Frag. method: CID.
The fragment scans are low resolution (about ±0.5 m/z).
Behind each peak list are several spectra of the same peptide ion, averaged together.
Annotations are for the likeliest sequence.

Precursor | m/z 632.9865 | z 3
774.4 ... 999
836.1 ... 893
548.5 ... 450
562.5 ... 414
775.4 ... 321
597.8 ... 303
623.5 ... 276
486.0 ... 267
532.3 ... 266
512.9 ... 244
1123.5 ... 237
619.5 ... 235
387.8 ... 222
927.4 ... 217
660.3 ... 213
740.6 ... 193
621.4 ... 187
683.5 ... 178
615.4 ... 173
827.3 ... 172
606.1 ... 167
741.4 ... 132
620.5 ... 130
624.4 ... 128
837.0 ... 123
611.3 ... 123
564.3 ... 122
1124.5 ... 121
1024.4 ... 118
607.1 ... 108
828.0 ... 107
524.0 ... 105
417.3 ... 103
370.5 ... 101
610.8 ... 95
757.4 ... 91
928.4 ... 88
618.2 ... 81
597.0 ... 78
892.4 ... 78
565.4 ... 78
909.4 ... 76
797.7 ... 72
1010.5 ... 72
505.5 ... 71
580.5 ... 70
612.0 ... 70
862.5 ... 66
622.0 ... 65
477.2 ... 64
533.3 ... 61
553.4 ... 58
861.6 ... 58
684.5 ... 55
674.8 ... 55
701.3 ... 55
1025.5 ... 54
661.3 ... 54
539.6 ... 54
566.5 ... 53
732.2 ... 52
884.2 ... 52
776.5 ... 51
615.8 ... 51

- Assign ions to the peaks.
  417.3 is y3, 532.3 is y4, 660.3 is y5, 774.4 is y6, 387.8 is y6^2, 486.0 is y8^2, 836.1 is y14^2, 892.4 is y15^2, 927.4 is b8, 1024.4 is b9, 512.9 is b9^2, 1123.5 is b10, 562.5 is b10^2, 619.5 is b11^2, 683.5 is b12^2, 757.4 is y6-NH3, 909.4 is b8-H2O, 533.3 is y4 M+1, 661.3 is y5 M+1, 775.4 is y6 M+1, 928.4 is b8 M+1, 1025.5 is b9 M+1, 1124.5 is b10 M+1

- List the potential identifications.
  {"ILYGHLDDPVNQDIER": "99%"}

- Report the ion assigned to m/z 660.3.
  The annotation at m/z 660.3 is y5, which stands for the last 5 residues (QDIER), charge 1+.

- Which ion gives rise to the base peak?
  The peak at m/z 774.4 belongs to y6, i.e. the last 6 residues (NQDIER), charge 1+.

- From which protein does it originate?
  Aconitate hydratase, mitochondrial (SPAC24C9.06c, O13966), residues 76 to 91.